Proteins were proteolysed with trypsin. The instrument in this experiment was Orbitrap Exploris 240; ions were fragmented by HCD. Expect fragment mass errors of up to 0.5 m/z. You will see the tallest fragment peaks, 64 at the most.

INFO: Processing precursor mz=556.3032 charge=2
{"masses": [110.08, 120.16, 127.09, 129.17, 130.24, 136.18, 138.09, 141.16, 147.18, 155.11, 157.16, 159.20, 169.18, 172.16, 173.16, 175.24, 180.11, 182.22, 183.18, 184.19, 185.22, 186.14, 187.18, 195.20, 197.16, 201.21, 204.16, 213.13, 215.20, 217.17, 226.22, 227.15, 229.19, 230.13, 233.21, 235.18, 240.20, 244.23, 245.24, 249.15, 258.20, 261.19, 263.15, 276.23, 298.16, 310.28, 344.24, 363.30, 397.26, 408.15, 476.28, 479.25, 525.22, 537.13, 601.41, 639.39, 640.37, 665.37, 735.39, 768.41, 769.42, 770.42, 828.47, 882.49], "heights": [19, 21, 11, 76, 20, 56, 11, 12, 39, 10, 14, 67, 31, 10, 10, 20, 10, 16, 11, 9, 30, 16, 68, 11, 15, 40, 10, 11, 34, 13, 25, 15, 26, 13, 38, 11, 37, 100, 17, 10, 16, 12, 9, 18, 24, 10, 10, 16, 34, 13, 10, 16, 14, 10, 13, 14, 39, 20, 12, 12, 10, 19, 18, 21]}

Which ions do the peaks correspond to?
129.17 -> y1-H2O, 147.18 -> y1, 187.18 -> a2, 197.16 -> b2-H2O, 215.20 -> b2, 226.22 -> y2-H2O, 244.23 -> y2, 344.24 -> b3, 640.37 -> y6 or b6, 768.41 -> y7

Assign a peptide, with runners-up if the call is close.
DVEKPAEVPK (0.99)